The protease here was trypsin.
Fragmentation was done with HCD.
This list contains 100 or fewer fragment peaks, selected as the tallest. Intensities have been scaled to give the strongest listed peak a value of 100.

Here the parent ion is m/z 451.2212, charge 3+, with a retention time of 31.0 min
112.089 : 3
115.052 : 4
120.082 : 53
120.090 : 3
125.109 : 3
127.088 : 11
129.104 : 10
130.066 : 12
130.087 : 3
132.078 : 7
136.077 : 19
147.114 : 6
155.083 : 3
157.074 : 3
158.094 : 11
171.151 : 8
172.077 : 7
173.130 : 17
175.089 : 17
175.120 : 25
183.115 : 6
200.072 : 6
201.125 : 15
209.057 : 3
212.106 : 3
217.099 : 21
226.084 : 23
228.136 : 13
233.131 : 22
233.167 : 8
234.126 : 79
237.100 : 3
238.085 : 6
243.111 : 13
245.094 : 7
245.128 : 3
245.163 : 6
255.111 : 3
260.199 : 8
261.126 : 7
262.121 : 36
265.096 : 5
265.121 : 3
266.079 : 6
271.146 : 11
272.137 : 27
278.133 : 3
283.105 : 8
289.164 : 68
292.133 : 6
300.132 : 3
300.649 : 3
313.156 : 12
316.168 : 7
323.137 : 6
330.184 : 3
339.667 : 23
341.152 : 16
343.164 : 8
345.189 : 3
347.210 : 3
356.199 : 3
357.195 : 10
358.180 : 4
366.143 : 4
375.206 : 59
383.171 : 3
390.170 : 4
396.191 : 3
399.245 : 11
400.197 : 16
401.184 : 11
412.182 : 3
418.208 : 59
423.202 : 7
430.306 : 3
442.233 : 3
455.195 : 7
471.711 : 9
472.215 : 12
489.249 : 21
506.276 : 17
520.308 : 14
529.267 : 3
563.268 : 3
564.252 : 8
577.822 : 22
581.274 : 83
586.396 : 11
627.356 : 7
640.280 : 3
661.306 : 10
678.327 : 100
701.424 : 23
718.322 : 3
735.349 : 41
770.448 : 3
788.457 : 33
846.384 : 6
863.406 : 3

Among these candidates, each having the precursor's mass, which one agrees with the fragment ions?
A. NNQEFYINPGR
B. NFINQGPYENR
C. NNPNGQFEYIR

Final answer: B, NFINQGPYENR.

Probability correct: 99%
Peak labels: immonium R-NH3 at 112.089, immonium F at 120.082, internal-GP-CO at 127.088, immonium Y at 136.077, internal-GP at 155.083, y1-NH3 at 158.094, y1 at 175.120, internal-IN at 228.136, internal-PY-CO at 233.131, a2 at 234.126, internal-NQ at 243.111, b2-NH3 at 245.094, internal-PY at 261.126, b2 at 262.121, y2-NH3 at 272.137, y2 at 289.164, internal-NQG at 300.132, y5^2+ at 339.667, a3 at 347.210, b3-H2O at 357.195, b3-NH3 at 358.180, b3 at 375.206, internal-PYE at 390.170, y3-H2O at 400.197, y3-NH3 at 401.184, y3 at 418.208, y7-H2O^2+ at 423.202, b4 at 489.249, y4-H2O at 563.268, y4 at 581.274, y5-NH3 at 661.306, y5 at 678.327, y6-NH3 at 718.322, y6 at 735.349, y7-NH3 at 846.384, y7 at 863.406